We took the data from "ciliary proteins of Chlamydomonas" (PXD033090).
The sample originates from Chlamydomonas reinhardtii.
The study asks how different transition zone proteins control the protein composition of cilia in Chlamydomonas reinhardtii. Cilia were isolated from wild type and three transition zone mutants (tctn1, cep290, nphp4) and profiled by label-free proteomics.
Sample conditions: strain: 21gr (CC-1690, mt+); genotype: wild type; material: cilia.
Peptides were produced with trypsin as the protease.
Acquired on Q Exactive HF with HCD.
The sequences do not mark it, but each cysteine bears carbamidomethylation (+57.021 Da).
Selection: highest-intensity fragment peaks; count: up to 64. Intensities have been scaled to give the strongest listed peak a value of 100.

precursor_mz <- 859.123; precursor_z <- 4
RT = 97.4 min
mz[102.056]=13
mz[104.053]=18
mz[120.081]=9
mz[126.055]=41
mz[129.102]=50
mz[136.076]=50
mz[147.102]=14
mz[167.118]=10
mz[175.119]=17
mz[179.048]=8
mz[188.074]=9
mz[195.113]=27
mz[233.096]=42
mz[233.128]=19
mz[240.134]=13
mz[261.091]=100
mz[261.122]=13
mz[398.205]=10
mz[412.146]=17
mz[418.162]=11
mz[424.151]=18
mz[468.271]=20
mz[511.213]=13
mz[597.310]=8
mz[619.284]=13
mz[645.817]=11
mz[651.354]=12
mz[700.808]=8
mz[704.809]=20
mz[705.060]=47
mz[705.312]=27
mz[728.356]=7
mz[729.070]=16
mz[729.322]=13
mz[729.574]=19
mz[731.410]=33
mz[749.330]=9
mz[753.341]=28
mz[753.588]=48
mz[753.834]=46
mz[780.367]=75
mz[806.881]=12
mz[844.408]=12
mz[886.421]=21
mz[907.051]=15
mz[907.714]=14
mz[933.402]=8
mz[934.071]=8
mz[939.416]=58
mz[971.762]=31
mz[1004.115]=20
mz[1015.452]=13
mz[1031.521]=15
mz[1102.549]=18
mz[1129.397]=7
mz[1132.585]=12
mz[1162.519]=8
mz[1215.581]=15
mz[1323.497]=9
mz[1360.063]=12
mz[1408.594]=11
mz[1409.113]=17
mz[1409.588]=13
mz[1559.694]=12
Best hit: MEYPPPPMGEDDEEEKPGDKFEGTMEHGVR [0.99]
Modified residues: none | Formula: C146H217N37O53S3 | Cleavages seen: 15 of 29 | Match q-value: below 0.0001 | Protein: Radial spoke protein 10 (RSP10, Q27YU4) | Protein positions: 28-57
Peak labels: [(261.091, "b2"), (780.367, "y14^2"), (939.416, "y25^3"), (136.076, "imm. Y"), (233.096, "a2"), (971.762, "y26^3"), (195.113, "internal-PP"), (886.421, "y8"), (1004.115, "y27^3"), (468.271, "y4"), (233.128, "internal-YP-CO"), (104.053, "imm. M"), (424.151, "b3"), (175.119, "y1"), (907.051, "y24^3"), (1015.452, "y9"), (261.122, "internal-YP"), (102.056, "imm. E"), (844.408, "y15^2"), (1360.063, "y24^2"), (1408.594, "y25^2"), (645.817, "y11^2"), (167.118, "internal-PP-CO"), (398.205, "internal-KPGD"), (120.081, "imm. F"), (597.310, "y5"), (1162.519, "y10"), (728.356, "y6")]